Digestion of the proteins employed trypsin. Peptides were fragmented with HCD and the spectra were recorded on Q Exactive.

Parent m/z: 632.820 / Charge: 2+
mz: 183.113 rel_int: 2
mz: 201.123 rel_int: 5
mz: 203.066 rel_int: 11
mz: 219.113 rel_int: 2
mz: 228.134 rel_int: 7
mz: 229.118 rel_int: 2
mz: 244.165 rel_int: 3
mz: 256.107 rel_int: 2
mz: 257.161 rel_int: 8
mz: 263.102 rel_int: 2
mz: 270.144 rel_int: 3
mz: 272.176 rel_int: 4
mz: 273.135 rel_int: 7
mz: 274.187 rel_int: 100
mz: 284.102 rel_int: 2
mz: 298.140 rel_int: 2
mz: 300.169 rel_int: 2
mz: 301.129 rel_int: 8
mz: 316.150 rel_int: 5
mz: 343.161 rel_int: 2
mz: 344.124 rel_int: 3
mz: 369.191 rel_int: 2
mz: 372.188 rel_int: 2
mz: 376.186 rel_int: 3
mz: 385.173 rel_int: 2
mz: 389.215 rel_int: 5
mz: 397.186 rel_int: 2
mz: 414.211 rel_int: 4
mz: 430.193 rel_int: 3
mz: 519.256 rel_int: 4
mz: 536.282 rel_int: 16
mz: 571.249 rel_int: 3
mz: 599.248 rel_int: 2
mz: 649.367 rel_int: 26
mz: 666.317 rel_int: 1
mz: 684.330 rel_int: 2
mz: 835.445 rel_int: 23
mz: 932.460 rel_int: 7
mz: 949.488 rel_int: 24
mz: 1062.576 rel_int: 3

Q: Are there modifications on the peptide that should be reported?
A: No, nothing to report.

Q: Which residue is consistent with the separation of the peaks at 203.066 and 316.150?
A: That is a gap of 113.084, so it matches leucine or isoleucine (L/I) (residue mass 113.084).

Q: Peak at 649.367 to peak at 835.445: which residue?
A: A residue mass of 186.079, that of tryptophan (W), matches the observed gap of 186.078.

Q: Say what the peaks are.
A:
- y2 +VR, 274.187
- y3 +D, 389.215
- y4 +F, 536.282
- y5 +I, 649.367
- y6 +W, 835.445
- y7 +N, 949.488
- y8 +I, 1062.576
- b2 +SD, 203.066
- b3 +I, 316.150
- b4 +N, 430.193
- y2-NH3, 257.161
- y3-NH3, 372.188
- y4-NH3, 519.256
- y7-NH3, 932.460
- b3-H2O, 298.140
- b5-NH3, 599.248
- internal DI-CO, 201.123
- internal IN, 228.134
- internal DI, 229.118
- internal FD, 263.102
- internal WI-CO, 272.176
- internal NW-CO, 273.135
- internal WI, 300.169
- internal NW, 301.129
- internal DIN, 343.161
- internal IFD, 376.186
- internal INW, 414.211

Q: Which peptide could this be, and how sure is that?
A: SDINWIFDVR
Confidence: 0.99
Alternative assignments: -

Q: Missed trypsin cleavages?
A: There are none.

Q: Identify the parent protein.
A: Dynein heavy chain, cytoplasmic (LMXM_25_0980, E9AXH6), residues 4671 to 4680.

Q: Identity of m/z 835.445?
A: Identity of m/z 835.445: y6 - the last 6 residues (WIFDVR), charge 1+.